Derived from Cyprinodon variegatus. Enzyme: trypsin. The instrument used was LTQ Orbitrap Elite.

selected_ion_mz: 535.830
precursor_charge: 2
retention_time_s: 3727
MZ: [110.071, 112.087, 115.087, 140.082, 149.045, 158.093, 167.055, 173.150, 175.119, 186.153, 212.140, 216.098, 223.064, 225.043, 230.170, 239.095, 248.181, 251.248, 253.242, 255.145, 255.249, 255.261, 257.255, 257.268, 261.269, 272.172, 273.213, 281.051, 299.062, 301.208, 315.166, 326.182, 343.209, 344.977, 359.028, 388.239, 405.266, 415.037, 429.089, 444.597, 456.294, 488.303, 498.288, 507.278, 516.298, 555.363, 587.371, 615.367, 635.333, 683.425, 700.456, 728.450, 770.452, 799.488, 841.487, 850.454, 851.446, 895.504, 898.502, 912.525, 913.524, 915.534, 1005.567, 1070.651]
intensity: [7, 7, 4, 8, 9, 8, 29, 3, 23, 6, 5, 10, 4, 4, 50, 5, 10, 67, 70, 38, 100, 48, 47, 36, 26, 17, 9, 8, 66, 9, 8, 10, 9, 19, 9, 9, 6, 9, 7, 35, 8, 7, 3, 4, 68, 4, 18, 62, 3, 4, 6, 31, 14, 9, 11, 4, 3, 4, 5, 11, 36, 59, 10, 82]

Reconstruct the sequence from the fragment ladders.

The precursor, m/z 535.830 with charge state 2+, has neutral mass 1069.645 Da.

Reading the y ions from the C-terminus, with water plus a proton (19.018) as the start:
y1 175.119: +156.101 = R
y2 272.172: +97.053 = P
y3 343.209: +71.037 = A
y4 456.294: +113.085 = L/I
y5 555.363: +99.069 = V
y6 683.425: +128.062 = Q
y7 770.452: +87.027 = S
What remains between the final y ion and the whole peptide (MH+)? 300.20 = A with the terminal +229.16

b ladder from the N-terminus, baseline proton = 1.007:
b1 301.208: +300.201 = A with the terminal +229.16
b2 388.239: +87.031 = S
b3 516.298: +128.059 = Q
b4 615.367: +99.069 = V
b5 728.450: +113.083 = L/I
b6 799.488: +71.038 = A
(MH+ - H2O) less the final b ion: 253.15 = a gap that could be P + R

The matched sequence, (tmt)-ASQVLAPR, has a theoretical mass of 1069.645 Da. Note that the steps do not separate L from I.

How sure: confident
Assigned peaks: 112.087 = imm(R-17) | 158.093 = y1-17 | 175.119 = y1 | 230.170 = whole tag | 255.145 = y2-17 | 272.172 = y2 | 273.213 = a1 | 301.208 = b1 | 315.166 = internal SQV | 326.182 = y3-17 | 343.209 = y3 | 388.239 = b2 | 456.294 = y4 | 488.303 = a3 | 498.288 = b3-18 | 516.298 = b3 | 555.363 = y5 | 587.371 = a4 | 615.367 = b4 | 683.425 = y6 | 700.456 = a5 | 728.450 = b5 | 770.452 = y7 | 799.488 = b6 | 1070.651 = prec